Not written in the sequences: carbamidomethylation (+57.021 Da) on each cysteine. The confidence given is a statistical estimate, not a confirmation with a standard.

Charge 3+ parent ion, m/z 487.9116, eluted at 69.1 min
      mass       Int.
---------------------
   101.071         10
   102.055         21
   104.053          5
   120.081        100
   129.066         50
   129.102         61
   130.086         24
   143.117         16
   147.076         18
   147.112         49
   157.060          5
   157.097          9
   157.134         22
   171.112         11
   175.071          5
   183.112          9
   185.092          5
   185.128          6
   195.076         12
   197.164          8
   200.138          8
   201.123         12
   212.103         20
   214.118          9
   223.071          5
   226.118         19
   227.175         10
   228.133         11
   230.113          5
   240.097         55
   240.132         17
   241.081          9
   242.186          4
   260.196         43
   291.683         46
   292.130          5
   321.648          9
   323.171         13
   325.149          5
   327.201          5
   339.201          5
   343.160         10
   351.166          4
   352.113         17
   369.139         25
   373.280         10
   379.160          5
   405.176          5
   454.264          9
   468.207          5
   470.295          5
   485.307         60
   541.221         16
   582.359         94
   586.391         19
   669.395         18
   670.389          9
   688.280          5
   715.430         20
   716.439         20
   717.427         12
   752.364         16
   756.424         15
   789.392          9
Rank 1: EKEN[Deamidated]GFSSPPQIK
Chance of being right: 99%
Modifications: deamidation on N4; Formula: C64H100N16O23; Matched intensity: 56%; Bonds covered: 6 of 12; Protein: DNA topoisomerase 1 (TOP1, P11387); Location: 105-117; Precursor neutral mass: 1460.713 Da; Stretches of unproven order: E1-F6, P10-Q11
Peak labels: imm F at 120.08; y(5) at 582.36; y(1)-H2O at 129.10; y(4) at 485.31; y(1) at 147.11; y(5)(2+) at 291.68; y(2) at 260.20; y(1)-NH3 at 130.09; a(1) at 102.06; int PQ at 226.12; y(6) at 669.40; int SS-CO at 147.08; b(2)-H2O at 240.13; b(5)-H2O at 541.22; y(7) at 756.42; int PPQ at 323.17; imm Q at 101.07; int PQI at 339.20; int SS at 175.07; int GFSS at 379.16; int GFS at 292.13; int SS-H2O at 157.06; b(3)-H2O(2+) at 185.09; y(2)-H2O at 242.19

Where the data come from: The sample was taken from Homo sapiens. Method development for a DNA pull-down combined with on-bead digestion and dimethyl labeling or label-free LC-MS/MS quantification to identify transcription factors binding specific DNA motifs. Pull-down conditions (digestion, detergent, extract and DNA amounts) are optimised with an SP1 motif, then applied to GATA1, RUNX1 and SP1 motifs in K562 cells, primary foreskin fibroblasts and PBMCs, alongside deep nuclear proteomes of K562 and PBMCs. Recorded for this sample: strain: K562; treatment: none (nuclear proteome); extract: nuclear extract, FASP digest; method: label-free, SAX fractionation; fraction: SAX pH 11. Digestion: trypsin. These are HCD spectra.